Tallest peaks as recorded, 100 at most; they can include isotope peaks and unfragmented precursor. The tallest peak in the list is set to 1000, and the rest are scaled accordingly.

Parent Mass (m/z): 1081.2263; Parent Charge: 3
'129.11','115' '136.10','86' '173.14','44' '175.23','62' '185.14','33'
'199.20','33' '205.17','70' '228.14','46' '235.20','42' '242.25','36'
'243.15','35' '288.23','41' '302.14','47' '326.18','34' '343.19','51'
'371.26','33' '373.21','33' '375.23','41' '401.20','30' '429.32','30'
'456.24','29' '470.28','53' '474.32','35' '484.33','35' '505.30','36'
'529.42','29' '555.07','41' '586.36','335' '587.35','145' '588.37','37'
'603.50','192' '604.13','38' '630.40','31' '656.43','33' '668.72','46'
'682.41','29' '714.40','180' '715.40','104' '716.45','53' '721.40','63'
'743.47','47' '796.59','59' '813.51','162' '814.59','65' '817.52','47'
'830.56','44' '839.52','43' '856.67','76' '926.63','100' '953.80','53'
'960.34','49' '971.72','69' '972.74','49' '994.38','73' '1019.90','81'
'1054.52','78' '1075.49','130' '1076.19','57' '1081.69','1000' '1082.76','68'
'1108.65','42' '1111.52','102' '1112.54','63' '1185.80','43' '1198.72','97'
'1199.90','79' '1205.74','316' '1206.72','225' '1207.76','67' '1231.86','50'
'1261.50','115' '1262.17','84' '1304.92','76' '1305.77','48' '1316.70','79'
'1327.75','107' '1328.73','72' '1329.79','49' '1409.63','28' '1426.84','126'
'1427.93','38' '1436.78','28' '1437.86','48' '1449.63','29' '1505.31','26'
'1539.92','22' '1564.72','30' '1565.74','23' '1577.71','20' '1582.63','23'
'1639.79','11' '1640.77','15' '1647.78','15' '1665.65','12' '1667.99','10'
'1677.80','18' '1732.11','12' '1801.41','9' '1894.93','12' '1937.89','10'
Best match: MSTANTDPFKDDLKIDLMPHDLITQLLR, probability 99%
Modifications: none | Elemental formula: C142H233N37O45S2 | Monoisotopic mass: 3240.6523 Da | Cleavages seen: 16 of 27 | Protein match: Gamma-tubulin complex component 2 (TUBGCP2, Q9BSJ2) | Position in protein: 561-588 | Protein's organism: Homo sapiens | Measured neutral mass: 3240.657 Da
Ion assignments: y10+ = 1205.74, y10+ isotope = 1206.72, y10++ = 603.50, y21++ = 1261.50, y7+ = 856.67, y8+ = 971.72, b7+ = 721.40, y1+ = 175.23, b17++ = 953.80, y8+ isotope = 972.74, y16++ = 960.34, y6+ = 743.47, b3-H2O+ = 302.14, y9+ = 1108.65, y2+ = 288.23, y9++ = 555.07, b5+ = 505.30, b4-H2O+ = 373.21, y5+ = 630.40, y3+ = 401.20, y4+ = 529.42, y12+ = 1449.63, b13+ = 1436.78

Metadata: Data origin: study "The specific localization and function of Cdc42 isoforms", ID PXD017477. Material from Homo sapiens was analysed. Recorded for this sample: strain: HEK; material: cell lysate; extract: GFP-Trap immunoprecipitation, on-bead trypsin/LysC digest; time: 2 days after transfection. The proteins had been digested by trypsin. Spectra from Orbitrap Fusion, fragmentation method HCD. Expect fragment mass errors of up to 0.5 m/z.